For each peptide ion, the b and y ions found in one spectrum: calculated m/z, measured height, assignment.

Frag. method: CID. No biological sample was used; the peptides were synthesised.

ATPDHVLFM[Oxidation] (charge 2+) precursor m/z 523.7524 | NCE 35
[166.053,0.04] y1+
[173.092,0.03] b2+
[311.153,0.01] b6++
[313.122,0.26] y2+
[331.670,0.01] y5++
[385.172,0.01] b4+
[389.184,0.01] y6++
[426.206,0.03] y3+
[437.710,1.00] y7++
[441.229,0.01] b8++
[488.234,0.02] y8++
[621.299,0.02] b6+
[662.333,0.01] y5+
[734.383,0.20] b7+
[777.360,0.01] y6+
[874.413,0.23] y7+
[881.452,0.11] b8+
[975.460,0.01] y8+

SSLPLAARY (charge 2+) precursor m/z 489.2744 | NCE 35
[175.071,0.02] b2+
[182.081,0.05] y1+
[288.155,0.10] b3+
[338.182,0.04] y2+
[345.700,0.58] y6++
[385.208,0.02] b4+
[398.737,0.10] b8++
[402.242,0.34] y7++
[409.219,0.10] y3+
[445.758,0.01] y8++
[480.257,0.24] y4+
[498.292,0.02] b5+
[569.329,0.05] b6+
[593.341,0.03] y5+
[640.366,0.02] b7+
[690.393,1.00] y6+
[796.468,0.12] b8+
[803.477,0.04] y7+
[890.509,0.01] y8+

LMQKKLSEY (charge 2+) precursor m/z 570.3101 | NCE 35
[182.081,0.08] y1+
[245.132,0.17] b2+
[251.146,0.01] b4++
[311.124,0.04] y2+
[315.194,0.01] b5++
[320.171,0.01] y5++
[371.736,0.02] b6++
[373.190,0.13] b3+
[384.219,0.01] y6++
[398.156,0.06] y3+
[415.252,0.03] b7++
[448.248,0.29] y7++
[479.773,0.45] b8++
[501.285,0.05] b4+
[511.240,0.03] y4+
[513.768,1.00] y8++
[629.380,0.12] b5+
[639.335,0.38] y5+
[742.464,0.26] b6+
[767.430,0.51] y6+
[829.496,0.19] b7+
[895.488,0.46] y7+
[958.539,0.09] b8+
[1026.529,0.04] y8+

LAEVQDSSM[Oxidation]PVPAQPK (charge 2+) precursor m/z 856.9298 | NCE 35
[244.166,0.03] y2+
[314.171,0.02] b3+
[372.224,0.04] y3+
[413.239,0.03] b4+
[442.239,0.01] y8++
[443.261,0.01] y4+
[485.755,0.01] y9++
[529.271,0.01] y10++
[540.314,1.00] y5+
[541.298,0.22] b5+
[639.382,0.01] y6+
[650.814,0.02] y12++
[656.325,0.05] b6+
[700.348,0.05] y13++
[736.435,0.44] y7+
[743.357,0.03] b7+
[764.869,0.03] y14++
[800.388,0.01] y15++
[830.389,0.03] b8+
[883.471,0.07] y8+
[970.503,0.08] y9+
[977.424,0.21] b9+
[1057.535,0.11] y10+
[1074.477,0.01] b10+
[1172.562,0.16] y11+
[1173.546,0.73] b11+
[1270.598,0.01] b12+
[1300.620,0.08] y12+
[1341.635,0.09] b13+
[1399.689,0.01] y13+
[1469.694,0.24] b14+
[1528.731,0.01] y14+
[1566.747,0.01] b15+

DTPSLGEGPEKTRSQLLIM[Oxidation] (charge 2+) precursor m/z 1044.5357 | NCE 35
[314.135,0.01] b3+
[392.221,0.01] y3+
[401.167,0.01] b4+
[505.305,0.02] y4+
[514.251,0.01] b5+
[553.324,0.03] y9++
[556.267,0.01] b11++
[571.272,0.01] b6+
[633.364,0.01] y5+
[666.371,0.01] y11++
[684.841,0.01] b13++
[694.882,0.05] y12++
[700.315,0.05] b7+
[720.396,0.01] y6+
[728.357,0.01] b14++
[757.336,0.03] b8+
[759.403,0.02] y13++
[792.387,0.04] b15++
[848.929,0.11] b16++
[854.389,0.27] b9+
[876.497,0.05] y7+
[887.972,0.06] y16++
[905.471,0.21] b17++
[936.498,0.49] y17++
[962.013,0.59] b18++
[977.545,0.15] y8+
[983.432,0.02] b10+
[987.022,1.00] y18++
[1105.640,0.07] y9+
[1111.527,0.05] b11+
[1212.574,0.03] b12+
[1234.682,0.01] y10+
[1331.735,0.07] y11+
[1368.675,0.04] b13+
[1388.757,0.20] y12+
[1455.707,0.02] b14+
[1517.799,0.02] y13+
[1574.821,0.07] y14+
[1583.766,0.03] b15+
[1687.905,0.01] y15+
[1696.850,0.03] b16+
[1774.937,0.01] y16+
[1809.934,0.02] b17+
[1871.990,0.01] y17+
[1923.018,0.01] b18+

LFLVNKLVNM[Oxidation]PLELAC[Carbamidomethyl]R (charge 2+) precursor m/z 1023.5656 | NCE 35
[335.150,0.03] y2+
[374.244,0.11] b3+
[406.187,0.10] y3+
[464.305,0.01] b8++
[473.312,0.06] b4+
[503.246,0.01] y8++
[519.271,0.25] y4+
[521.326,0.01] b9++
[560.268,0.01] y9++
[587.355,0.06] b5+
[643.370,0.01] b11++
[648.313,0.12] y5+
[666.344,0.01] y11++
[715.450,0.14] b6+
[730.392,0.06] y12++
[761.397,0.04] y6+
[764.434,0.02] b13++
[787.413,0.20] y13++
[828.534,0.56] b7+
[836.947,0.20] y14++
[856.494,0.02] b15++
[858.450,1.00] y7+
[893.489,0.22] y15++
[927.603,0.60] b8+
[936.510,0.03] b16++
[967.024,0.04] y16++
[1005.486,0.67] y8+
[1041.646,0.14] b9+
[1119.529,0.85] y9+
[1188.681,0.26] b10+
[1218.597,0.78] y10+
[1285.734,0.02] b11+
[1331.681,0.78] y11+
[1398.818,0.06] b12+
[1459.776,0.15] y12+
[1527.860,0.13] b13+
[1573.819,0.22] y13+
[1640.944,0.09] b14+
[1672.887,0.04] y14+
[1711.982,0.07] b15+
[1785.971,0.01] y15+
[1872.012,0.04] b16+

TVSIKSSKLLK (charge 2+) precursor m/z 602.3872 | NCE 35
[201.123,0.10] b2+
[260.197,0.06] y2+
[265.171,0.01] b5++
[288.155,0.06] b3+
[338.224,0.02] y6++
[352.203,0.01] b7++
[373.281,0.07] y3+
[401.239,0.03] b4+
[402.271,0.07] y7++
[416.250,0.02] b8++
[458.813,0.05] y8++
[472.792,0.03] b9++
[501.376,0.03] y4+
[502.329,1.00] y9++
[529.334,0.21] b5+
[551.863,0.04] y10++
[588.408,0.07] y5+
[616.366,0.03] b6+
[675.440,0.35] y6+
[703.398,0.02] b7+
[803.535,0.30] y7+
[831.493,0.05] b8+
[916.619,0.07] y8+
[944.578,0.09] b9+
[1003.651,0.30] y9+
[1057.662,0.22] b10+

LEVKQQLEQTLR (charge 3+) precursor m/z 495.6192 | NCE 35
[175.119,0.01] y1+
[195.129,0.01] y3++
[235.652,0.01] b4++
[243.134,0.14] b2+
[259.158,0.01] y4++
[288.203,0.01] y2+
[299.682,0.01] b5++
[323.680,0.01] y5++
[342.202,0.02] b3+
[363.711,0.02] b6++
[380.222,0.01] y6++
[389.251,0.03] y3+
[420.253,0.05] b7++
[444.251,0.01] y7++
[470.297,0.01] b4+
[484.774,0.05] b8++
[508.280,0.01] y8++
[517.309,0.11] y4+
[548.803,0.02] b9++
[572.328,0.10] y9++
[598.356,0.01] b5+
[599.327,0.01] b10++
[621.862,1.00] y10++
[646.352,0.10] y5+
[655.869,0.01] b11++
[686.383,0.12] y11++
[726.414,0.04] b6+
[759.436,0.01] y6+
[839.499,0.01] b7+
[887.495,0.01] y7+
[968.541,0.01] b8+
[1015.553,0.01] y8+
[1096.600,0.01] b9+

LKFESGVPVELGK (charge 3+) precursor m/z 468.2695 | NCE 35
[147.113,0.01] y1+
[159.113,0.01] y3++
[195.131,0.01] b3++
[204.134,0.01] y2+
[242.186,0.01] b2+
[273.168,0.01] y5++
[303.168,0.01] b5++
[317.218,0.01] y3+
[321.695,1.00] y6++
[331.679,0.01] b6++
[371.229,0.01] y7++
[381.213,0.47] b7++
[389.255,0.01] b3+
[399.740,0.01] y8++
[429.740,0.01] b8++
[446.261,0.02] y4+
[518.297,0.01] b4+
[543.795,0.01] b10++
[545.329,0.02] y5+
[581.311,0.01] y11++
[600.337,0.01] b11++
[605.329,0.01] b5+
[628.848,0.01] b12++
[642.382,0.51] y6+
[645.359,0.01] y12++
[662.351,0.04] b6+
[741.451,0.01] y7+
[761.419,0.32] b7+
[798.472,0.01] y8+
[858.472,0.01] b8+
[885.504,0.01] y9+
[1086.583,0.01] b10+